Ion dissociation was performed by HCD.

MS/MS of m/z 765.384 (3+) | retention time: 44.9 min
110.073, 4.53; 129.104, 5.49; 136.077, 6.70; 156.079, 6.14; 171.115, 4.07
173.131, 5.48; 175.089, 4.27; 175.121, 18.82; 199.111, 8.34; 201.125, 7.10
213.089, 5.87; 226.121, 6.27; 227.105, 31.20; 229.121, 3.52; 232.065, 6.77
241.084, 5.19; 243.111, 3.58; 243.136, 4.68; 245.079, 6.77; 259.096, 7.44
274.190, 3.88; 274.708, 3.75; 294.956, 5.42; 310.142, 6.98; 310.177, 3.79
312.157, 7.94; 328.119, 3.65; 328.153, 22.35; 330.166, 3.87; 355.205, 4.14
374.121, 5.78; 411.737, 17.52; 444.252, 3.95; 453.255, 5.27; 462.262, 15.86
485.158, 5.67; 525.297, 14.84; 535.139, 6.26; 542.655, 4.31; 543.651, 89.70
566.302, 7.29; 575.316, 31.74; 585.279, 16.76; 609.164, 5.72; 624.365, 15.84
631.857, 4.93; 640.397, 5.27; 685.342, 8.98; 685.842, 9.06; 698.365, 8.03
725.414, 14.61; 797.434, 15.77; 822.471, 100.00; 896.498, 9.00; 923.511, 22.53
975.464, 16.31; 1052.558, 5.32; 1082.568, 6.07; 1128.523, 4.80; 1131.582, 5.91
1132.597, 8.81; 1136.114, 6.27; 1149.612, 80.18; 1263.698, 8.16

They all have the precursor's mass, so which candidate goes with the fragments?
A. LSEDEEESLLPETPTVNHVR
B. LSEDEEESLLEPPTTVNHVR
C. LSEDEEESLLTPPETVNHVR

A fits best. Matching the b and y ions to the spectrum gives 14 for A, 11 for B and 9 for C.

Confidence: 99%
Interpreted peaks: 110.073 is imm H, 171.115 is int. TP-CO, 173.131 is a2+, 175.121 is y1+, 199.111 is int. TP, 201.125 is b2+, 227.105 is int. PE, 241.084 is int. EE-H2O, 245.079 is int. ED, 259.096 is int. EE, 274.190 is y2+, 310.142 is int. PET-H2O, 312.157 is b3-H2O+, 328.153 is int. PET, 330.166 is b3+, 374.121 is int. EDE, 411.737 is y7++, 453.255 is y8-H2O++, 462.262 is y8++, 525.297 is y4+, 566.302 is y10-H2O++, 575.316 is y10++, 624.365 is y5+, 631.857 is y11++, 725.414 is y6+, 822.471 is y7+, 923.511 is y8+, 1052.558 is y9+, 1132.597 is y10-NH3+, 1149.612 is y10+